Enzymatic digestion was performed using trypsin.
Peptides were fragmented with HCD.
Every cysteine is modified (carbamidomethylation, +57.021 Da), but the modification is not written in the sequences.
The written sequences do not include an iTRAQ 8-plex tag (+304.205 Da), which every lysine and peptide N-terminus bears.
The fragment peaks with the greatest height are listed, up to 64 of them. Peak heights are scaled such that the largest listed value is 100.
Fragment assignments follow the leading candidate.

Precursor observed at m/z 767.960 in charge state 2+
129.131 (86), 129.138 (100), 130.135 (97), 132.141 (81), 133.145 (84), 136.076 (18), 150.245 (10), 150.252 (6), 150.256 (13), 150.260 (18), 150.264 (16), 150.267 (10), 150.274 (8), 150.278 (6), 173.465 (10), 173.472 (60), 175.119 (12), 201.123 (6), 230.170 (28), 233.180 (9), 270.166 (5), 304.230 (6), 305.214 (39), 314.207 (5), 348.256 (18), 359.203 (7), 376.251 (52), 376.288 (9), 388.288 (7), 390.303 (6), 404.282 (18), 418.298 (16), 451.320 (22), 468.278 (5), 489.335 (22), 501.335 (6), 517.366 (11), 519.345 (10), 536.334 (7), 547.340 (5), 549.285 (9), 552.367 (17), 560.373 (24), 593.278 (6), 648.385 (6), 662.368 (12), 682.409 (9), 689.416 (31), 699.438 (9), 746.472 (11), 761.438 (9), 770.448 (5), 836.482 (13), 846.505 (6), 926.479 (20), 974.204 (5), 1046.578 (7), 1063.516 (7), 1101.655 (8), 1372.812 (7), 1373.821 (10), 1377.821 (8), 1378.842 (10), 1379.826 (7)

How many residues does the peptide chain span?
8 residues in total.

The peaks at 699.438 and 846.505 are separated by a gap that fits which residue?
Gap: 147.067 | Match: phenylalanine (F) | Residue mass: 147.068

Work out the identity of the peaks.
305.214 tag ion, 348.256 a1, 376.251 b1, 451.320 y1, 489.335 b2, 552.367 y2, 560.373 b3, 682.409 y3-NH3, 689.416 b4, 699.438 y3, 836.482 b5, 846.505 y4, 1046.578 y6

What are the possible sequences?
{"AIAEFFTK": 0.99}